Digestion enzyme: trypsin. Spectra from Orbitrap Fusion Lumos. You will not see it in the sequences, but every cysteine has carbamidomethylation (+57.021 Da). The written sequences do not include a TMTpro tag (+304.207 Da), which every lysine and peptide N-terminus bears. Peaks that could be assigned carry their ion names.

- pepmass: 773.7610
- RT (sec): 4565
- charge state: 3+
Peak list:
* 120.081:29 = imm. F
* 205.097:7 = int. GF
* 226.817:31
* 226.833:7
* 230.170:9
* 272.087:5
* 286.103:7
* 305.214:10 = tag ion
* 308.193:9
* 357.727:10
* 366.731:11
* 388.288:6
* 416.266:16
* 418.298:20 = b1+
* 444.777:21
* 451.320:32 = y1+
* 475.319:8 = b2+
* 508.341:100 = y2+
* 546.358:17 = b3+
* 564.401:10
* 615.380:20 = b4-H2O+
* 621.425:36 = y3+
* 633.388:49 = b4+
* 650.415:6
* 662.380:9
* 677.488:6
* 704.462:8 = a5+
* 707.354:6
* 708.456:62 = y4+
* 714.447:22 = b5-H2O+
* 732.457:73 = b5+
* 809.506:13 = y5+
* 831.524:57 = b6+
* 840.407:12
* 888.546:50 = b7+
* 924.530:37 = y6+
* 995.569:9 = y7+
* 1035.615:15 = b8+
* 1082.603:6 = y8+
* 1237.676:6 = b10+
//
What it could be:
1. LGASVVGFSDSAN[+0.9840]TSLGK (almost certain)
Monoisotopic mass: 2318.2615 Da | Precursor mass error: -0.1 ppm | Intensity explained: 79% | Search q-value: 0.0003 | Measured neutral mass: 2318.261 Da | Order taken from the database: S9-D10